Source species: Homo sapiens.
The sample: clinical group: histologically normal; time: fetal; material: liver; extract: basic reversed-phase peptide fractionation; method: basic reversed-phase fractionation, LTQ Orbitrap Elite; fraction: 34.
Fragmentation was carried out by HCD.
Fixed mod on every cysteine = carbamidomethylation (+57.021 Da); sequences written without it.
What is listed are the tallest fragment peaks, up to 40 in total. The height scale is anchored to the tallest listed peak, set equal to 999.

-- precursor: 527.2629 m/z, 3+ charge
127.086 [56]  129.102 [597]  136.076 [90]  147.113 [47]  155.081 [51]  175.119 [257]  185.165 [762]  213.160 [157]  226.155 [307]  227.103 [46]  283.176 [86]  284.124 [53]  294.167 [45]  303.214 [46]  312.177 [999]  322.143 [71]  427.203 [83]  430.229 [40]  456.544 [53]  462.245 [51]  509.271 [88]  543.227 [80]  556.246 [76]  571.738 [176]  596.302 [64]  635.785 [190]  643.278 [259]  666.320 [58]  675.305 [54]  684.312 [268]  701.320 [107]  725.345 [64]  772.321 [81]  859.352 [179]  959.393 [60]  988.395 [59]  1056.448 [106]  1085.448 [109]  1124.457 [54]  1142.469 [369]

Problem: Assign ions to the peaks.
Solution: 127.086 -> int. GP-CO; 155.081 -> int. GP; 175.119 -> y1; 185.165 -> a2; 213.160 -> b2; 226.155 -> int. PK; 227.103 -> int. PE; 283.176 -> int. PKG; 284.124 -> int. GPE; 294.167 -> y2-H2O; 312.177 -> y2; 322.143 -> y5++; 427.203 -> y3; 456.544 -> y12+++; 509.271 -> int. PKGPE; 543.227 -> y9++; 556.246 -> y4; 571.738 -> y10++; 596.302 -> int. PKGPES; 635.785 -> y11++; 643.278 -> y5; 675.305 -> y12-H2O++; 684.312 -> y12++; 772.321 -> y6; 859.352 -> y7; 988.395 -> y8; 1085.448 -> y9; 1124.457 -> y10-H2O; 1142.469 -> y10

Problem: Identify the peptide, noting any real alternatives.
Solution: VLPKGPESESEDHR
Confidence: 99%